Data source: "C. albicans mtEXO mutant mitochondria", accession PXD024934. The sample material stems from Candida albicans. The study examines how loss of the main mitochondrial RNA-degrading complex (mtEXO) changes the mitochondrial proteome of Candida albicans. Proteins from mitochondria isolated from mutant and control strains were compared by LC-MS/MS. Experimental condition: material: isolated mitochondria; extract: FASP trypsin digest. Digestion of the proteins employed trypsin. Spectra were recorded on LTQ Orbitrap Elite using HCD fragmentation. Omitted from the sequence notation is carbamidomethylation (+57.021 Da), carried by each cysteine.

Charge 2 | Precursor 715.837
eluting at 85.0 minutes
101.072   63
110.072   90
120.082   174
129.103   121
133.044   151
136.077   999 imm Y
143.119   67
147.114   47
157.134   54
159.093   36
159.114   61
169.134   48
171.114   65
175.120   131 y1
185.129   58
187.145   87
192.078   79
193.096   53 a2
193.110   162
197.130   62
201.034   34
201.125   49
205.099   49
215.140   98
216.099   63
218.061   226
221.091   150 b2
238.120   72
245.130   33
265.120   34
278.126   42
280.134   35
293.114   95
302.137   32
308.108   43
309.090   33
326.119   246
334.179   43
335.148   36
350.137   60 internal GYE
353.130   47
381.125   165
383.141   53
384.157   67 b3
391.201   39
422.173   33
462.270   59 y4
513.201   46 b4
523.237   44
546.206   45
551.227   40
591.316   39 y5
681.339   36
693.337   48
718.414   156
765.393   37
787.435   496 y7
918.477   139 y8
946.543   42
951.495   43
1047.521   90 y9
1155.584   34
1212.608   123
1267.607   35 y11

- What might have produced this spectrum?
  {"YGYEMPVESLSR": "almost certain, 99%"}

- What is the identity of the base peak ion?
  m/z 136.077 is labelled imm Y, which refers to the immonium ion of tyrosine.